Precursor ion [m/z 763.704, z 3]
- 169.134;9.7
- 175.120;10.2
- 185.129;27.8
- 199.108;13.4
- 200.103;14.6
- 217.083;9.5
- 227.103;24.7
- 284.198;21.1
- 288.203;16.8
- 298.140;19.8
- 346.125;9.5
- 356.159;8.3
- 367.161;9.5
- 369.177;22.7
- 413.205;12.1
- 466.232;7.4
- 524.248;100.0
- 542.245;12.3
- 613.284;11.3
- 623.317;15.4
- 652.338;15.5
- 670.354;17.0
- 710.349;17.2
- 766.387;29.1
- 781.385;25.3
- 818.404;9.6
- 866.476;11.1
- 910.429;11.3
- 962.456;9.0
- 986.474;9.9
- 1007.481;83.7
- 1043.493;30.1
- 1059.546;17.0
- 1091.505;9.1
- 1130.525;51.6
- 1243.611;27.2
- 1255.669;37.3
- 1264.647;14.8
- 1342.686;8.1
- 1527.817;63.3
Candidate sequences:
1. AIAQQGTPVTDEAPEASVPAAEH (90%)
Chemical formula: C97H153N27O37
Share of listed intensity explained: 48%
Backbone bonds with an ion: 10 of 22
Protein match: T-protein (tyrA, A0ABY3YUW0)
Species: Streptomyces rimosus
Observed mass: 2288.090 Da
Assignments: 185.13 is b2 | 298.14 is internal-EAP | 346.13 is internal-TDE | 356.16 is y3 | 369.18 is internal-APEA | 413.21 is internal-PVTD | 524.25 is y5 | 542.25 is internal-PVTDE | 613.28 is internal-PVTDEA | 623.32 is y6 | 652.34 is b7-18 | 670.35 is b7 | 710.35 is y7 | 781.39 is y8 | 866.48 is b9 | 910.43 is y9 | 1007.48 is y10

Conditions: Sample source (organism): Streptomyces rimosus subsp. rimosus. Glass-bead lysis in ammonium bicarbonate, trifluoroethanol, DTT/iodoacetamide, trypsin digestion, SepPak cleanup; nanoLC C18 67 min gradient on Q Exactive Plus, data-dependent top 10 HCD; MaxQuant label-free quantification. Recorded for this sample: material: cells. Proteolytic enzyme: trypsin. The peak lists were processed by MaxQuant, which moves fragments of known charge to their 1+ m/z.